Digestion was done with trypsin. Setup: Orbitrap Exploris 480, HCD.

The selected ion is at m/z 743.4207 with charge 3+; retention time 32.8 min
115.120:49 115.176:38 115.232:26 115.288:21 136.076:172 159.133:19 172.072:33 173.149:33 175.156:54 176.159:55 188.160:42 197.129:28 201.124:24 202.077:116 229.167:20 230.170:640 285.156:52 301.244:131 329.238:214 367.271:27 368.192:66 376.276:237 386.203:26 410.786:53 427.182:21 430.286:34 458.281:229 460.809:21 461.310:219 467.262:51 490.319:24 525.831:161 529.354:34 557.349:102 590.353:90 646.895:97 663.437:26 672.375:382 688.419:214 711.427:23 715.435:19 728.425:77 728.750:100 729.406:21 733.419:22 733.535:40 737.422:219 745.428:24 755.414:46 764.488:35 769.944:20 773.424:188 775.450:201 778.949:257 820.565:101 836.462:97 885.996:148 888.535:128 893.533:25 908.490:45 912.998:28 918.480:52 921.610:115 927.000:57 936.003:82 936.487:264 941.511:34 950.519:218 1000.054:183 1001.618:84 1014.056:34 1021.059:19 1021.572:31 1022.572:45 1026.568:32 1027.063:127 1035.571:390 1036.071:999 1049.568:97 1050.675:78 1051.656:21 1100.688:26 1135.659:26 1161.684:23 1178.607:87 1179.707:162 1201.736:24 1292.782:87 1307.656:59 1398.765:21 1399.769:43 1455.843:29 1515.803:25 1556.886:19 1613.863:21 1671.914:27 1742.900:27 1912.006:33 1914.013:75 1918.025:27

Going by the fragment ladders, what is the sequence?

The 3+ precursor ion, m/z 743.4207, has neutral mass 2227.240 Da.

y series, read from the C-terminus, beginning at water plus a proton (19.018):
y1 376.276: +357.258 = K(+229.16)
y2 733.535: +357.259 = K(+229.16)
y3 820.565: +87.030 = S
y4 921.610: +101.045 = T
y6 1179.707: +258.097 = tentatively E + E
y7 1292.782: +113.075 = L/I
y8 1455.843: +163.061 = Y
y9 1556.886: +101.043 = T
y10 1671.914: +115.028 = D
From: last y ion; to: whole peptide (MH+); difference: 556.33 = a gap that this step does not resolve

b fragments, read from the N-terminus, starting with one proton (1.007):
b1 329.238: +328.231 = V with the terminal +229.16
b2 458.281: +129.043 = E
b3 557.349: +99.068 = V
b4 672.375: +115.026 = D
b5 773.424: +101.049 = T
b6 936.487: +163.063 = Y
b7 1049.568: +113.081 = L/I
b8 1178.607: +129.039 = E
b9 1307.656: +129.049 = E

The matched peptide reads [TMT6plex]-VEVDTYIEETSK[TMT6plex]K[TMT6plex] and has a calculated mass of 2227.256 Da. The mass differences alone cannot distinguish L from I.

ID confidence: 90%
Peak labels: 230.170 [tag ion]; 672.375 [b4]; 936.487 [b6]; 778.949 [y9(2+)]; 376.276 [y1]; 458.281 [b2]; 461.310 [y4(2+)]; 737.422 [precursor-H2O(3+)]; 950.519 [y12(2+)]; 329.238 [b1]; 773.424 [b5]; 136.076 [Y immonium]; 1179.707 [y6]; 525.831 [y5(2+)]; 885.996 [y11(2+)]; 301.244 [a1]; 921.610 [y4]; 557.349 [b3]; 820.565 [y3]; 1049.568 [b7]; 646.895 [y7(2+)]; 836.462 [y10(2+)]; 590.353 [y6(2+)]; 1292.782 [y7]; 1178.607 [b8]; 728.425 [y8(2+)]; 1307.656 [b9]; 927.000 [b12(2+)]; 410.786 [y3(2+)]; 918.480 [b6-H2O]; 755.414 [b5-H2O]; 908.490 [a6]; 733.535 [y2]; 430.286 [a2]; 529.354 [a3]; 941.511 [y12-H2O(2+)]; 1021.572 [a7]; 1455.843 [y8]; 367.271 [y2(2+)]; 1671.914 [y10]; 745.428 [a5]; 1161.684 [y6-H2O]; 769.944 [y9-H2O(2+)]; 1556.886 [y9]